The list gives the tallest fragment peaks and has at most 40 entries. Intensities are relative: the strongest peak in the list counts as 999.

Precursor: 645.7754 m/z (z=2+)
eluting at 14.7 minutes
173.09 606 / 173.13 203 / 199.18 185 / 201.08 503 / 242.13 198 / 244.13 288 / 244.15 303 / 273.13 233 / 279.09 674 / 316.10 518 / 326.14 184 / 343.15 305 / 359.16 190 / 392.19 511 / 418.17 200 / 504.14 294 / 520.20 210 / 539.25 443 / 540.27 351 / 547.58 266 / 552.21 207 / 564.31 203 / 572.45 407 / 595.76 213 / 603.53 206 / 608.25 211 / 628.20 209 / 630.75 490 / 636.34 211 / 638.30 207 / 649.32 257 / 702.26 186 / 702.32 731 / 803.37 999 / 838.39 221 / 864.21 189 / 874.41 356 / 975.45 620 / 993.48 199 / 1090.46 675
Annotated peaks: {"a2": 173.09, "b2": 201.08, "b3": 316.10, "y7": 874.41, "y8": 975.45, "y9": 1090.46}
Top hit: AEDTGIYYC(cam)AK
Confidence: 90%
Lower-ranked matches: none close
Modified residues: carbamidomethylation on C9
Chemical formula: C56H83N13O20S
Matched intensity: 24%
Backbone bonds with an ion: 3 of 10
Precursor neutral mass: 1289.536 Da
Residues whose order the peaks leave open: A1-E2, G5-K11

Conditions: Species sampled: Gallus gallus. The digest was prepared with trypsin.